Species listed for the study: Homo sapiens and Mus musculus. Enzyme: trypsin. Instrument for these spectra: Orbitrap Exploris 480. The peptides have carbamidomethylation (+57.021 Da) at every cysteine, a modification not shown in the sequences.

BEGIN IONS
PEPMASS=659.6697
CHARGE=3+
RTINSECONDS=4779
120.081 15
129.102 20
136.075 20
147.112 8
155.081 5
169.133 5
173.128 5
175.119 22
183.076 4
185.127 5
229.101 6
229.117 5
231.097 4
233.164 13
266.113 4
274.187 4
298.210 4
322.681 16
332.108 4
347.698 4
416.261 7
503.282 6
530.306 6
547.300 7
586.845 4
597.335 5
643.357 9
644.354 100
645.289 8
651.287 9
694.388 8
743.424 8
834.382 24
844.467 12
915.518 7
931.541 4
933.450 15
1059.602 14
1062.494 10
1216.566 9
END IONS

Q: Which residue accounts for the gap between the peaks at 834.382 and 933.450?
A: The gap is 99.068, which matches valine (V), residue mass 99.068.

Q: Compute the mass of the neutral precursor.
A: Mass (neutral) 1975.987 Da, computed as (m/z − 1.00728) × 3.

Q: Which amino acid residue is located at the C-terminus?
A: R, arginine.

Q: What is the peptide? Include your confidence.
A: KSSTVSEDVEATVPMLQR
Match confidence: almost certain

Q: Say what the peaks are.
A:
- 175.119: y1
- 229.101: int PM
- 229.117: int VE
- 322.681: y5^2+
- 332.108: int SED
- 416.261: y3
- 503.282: b5
- 547.300: y4
- 644.354: y5
- 743.424: y6
- 834.382: b8
- 844.467: y7
- 933.450: b9
- 1062.494: b10
- 1216.566: b12-H2O

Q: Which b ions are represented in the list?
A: b5, b8, b9 and b10.

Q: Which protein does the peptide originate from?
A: Volume-regulated anion channel subunit LRRC8A (LRRC8A, Q8IWT6, Homo sapiens), residues 197 to 214; it is shared, with other genes numbering 1.